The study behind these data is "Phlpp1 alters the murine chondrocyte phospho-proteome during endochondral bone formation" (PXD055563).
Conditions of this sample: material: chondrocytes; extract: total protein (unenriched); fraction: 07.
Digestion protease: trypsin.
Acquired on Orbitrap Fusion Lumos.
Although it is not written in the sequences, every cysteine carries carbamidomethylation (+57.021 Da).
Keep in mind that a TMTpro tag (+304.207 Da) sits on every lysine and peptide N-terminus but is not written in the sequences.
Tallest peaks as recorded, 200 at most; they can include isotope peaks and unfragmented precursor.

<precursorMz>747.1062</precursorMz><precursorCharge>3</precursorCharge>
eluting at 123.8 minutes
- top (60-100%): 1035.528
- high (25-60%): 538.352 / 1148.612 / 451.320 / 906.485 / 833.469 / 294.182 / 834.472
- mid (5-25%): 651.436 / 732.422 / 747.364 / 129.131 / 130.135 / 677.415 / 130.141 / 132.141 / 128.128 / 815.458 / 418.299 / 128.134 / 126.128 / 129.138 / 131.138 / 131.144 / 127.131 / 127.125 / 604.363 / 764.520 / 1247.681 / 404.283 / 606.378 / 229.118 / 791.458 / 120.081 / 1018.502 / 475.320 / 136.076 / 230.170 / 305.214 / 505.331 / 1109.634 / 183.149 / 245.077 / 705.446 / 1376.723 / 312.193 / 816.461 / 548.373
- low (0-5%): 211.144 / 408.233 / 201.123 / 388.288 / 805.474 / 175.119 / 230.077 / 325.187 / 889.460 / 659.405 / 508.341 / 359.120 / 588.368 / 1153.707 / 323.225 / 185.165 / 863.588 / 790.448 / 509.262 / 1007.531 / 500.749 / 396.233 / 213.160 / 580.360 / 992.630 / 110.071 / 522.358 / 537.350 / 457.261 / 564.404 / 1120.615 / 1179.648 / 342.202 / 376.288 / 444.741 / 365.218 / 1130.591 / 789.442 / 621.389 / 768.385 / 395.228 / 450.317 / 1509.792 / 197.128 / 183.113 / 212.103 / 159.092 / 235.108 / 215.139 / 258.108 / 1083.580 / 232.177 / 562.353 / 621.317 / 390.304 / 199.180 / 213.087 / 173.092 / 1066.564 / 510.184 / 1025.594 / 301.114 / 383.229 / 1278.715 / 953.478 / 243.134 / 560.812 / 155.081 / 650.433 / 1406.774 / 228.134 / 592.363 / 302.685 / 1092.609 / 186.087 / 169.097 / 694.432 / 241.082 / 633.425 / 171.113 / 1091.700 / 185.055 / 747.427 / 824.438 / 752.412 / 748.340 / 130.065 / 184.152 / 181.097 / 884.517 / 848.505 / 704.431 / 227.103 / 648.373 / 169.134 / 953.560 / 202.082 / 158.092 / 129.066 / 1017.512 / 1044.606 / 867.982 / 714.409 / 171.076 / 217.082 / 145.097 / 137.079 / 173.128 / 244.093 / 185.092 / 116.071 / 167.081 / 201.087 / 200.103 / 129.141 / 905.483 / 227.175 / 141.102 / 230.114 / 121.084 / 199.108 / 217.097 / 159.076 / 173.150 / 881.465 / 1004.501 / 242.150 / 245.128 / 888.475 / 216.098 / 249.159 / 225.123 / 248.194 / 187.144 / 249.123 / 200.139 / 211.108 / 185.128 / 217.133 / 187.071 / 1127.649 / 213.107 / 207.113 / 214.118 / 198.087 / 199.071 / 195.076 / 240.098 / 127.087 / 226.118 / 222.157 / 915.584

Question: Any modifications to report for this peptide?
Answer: No, none to report.

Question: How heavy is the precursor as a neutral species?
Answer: 2238.297 Da, calculated as (m/z − 1.00728) × 3.

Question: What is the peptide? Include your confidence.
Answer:
- LSTANDEIVEVLLSK [0.99]

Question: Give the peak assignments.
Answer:
1035.528: b7
538.352: y2
1148.612: b8
451.320: y1
906.485: b6
651.436: y3
129.131: tag reporter
130.135: tag reporter
677.415: b4
130.141: tag reporter
132.141: tag reporter
128.128: tag reporter
418.299: b1
128.134: tag reporter
126.128: tag reporter
129.138: tag reporter
131.138: tag reporter
131.144: tag reporter
127.131: tag reporter
127.125: tag reporter
764.520: y4
1247.681: b9
606.378: b3
229.118: internal VE
791.458: b5
1018.502: b7-NH3
305.214: intact tag
505.331: b2
245.077: internal DE
1376.723: b10
201.123: internal LS
230.077: internal ND
889.460: b6-NH3
659.405: b4-H2O
359.120: internal NDE
588.368: b3-H2O
185.165: internal IV-CO
863.588: y5
1007.531: a7
213.160: internal IV
992.630: y6
537.350: y7-H2O++
1120.615: a8
342.202: internal EIV
1130.591: b8-H2O
183.113: internal LS-H2O
215.139: internal EI-CO
390.304: a1
199.180: internal LL-CO
173.092: internal TA
301.114: internal AND
243.134: internal EI
155.081: internal TA-H2O
186.087: internal AN
633.425: y3-H2O
1091.700: y7
202.082: internal ND-CO
158.092: internal AN-CO
1017.512: b7-H2O
217.082: internal DE-CO
145.097: internal TA-CO
173.128: internal LS-CO
129.141: tag reporter
227.175: internal LL
888.475: b6-H2O
225.123: internal EI-H2O
211.108: internal VE-H2O

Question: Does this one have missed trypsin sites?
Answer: Count: 0.

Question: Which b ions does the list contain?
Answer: b1, b2, b3, b4, b5, b6, b7, b8, b9 and b10.

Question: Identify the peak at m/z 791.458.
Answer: m/z 791.458 represents b5, namely the first 5 residues (LSTAN), charge 1+.